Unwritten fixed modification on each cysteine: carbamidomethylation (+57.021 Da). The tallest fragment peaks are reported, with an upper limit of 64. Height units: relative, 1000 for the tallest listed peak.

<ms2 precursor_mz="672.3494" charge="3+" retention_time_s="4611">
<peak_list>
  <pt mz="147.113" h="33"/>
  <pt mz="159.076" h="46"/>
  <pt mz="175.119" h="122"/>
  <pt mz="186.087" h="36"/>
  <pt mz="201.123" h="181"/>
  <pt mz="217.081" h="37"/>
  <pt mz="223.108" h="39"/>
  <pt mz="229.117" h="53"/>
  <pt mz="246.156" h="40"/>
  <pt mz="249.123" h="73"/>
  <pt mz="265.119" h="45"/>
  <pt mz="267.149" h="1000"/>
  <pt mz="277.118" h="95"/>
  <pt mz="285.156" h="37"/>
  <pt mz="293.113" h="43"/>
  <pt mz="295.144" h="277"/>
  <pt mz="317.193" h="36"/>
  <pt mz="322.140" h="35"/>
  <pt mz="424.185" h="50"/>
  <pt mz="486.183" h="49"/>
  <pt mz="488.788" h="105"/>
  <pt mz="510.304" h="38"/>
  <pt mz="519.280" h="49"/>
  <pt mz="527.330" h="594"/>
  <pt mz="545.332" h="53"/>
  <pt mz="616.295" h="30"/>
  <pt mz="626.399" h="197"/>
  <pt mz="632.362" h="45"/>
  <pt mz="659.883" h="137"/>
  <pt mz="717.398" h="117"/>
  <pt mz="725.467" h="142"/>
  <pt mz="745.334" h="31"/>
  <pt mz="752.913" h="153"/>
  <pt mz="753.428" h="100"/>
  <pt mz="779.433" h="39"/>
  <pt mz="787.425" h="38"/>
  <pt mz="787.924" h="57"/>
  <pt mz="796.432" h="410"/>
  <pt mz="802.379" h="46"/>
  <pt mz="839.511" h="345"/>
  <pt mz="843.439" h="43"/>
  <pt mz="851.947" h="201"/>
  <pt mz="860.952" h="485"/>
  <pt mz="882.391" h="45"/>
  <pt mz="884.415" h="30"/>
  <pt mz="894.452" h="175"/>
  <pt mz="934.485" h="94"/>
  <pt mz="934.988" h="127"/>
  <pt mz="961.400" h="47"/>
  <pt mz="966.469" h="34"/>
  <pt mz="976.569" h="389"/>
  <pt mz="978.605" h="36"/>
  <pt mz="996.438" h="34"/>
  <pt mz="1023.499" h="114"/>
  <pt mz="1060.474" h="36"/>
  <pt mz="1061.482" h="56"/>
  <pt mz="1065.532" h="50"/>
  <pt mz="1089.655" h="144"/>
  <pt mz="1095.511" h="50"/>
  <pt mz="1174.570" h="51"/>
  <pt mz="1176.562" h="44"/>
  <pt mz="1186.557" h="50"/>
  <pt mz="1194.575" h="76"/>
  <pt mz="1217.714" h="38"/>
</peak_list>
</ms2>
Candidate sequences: none found
Observed mass: 2014.026 Da

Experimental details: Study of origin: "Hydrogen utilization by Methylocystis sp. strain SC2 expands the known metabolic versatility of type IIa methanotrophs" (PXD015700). The biological source of the sample is Methylocystis hydrogenophila. Cell pellets lysed by sonication in 2% sodium deoxycholate with TCEP at 95 °C, alkylated with iodoacetamide, digested with LysC and trypsin, SDC removed with TFA, C18 desalted; label-free LC-MS/MS on Q Exactive. Sample details: strain: SC2; material: cells. The sample was digested using trypsin. Source instrument: Q Exactive.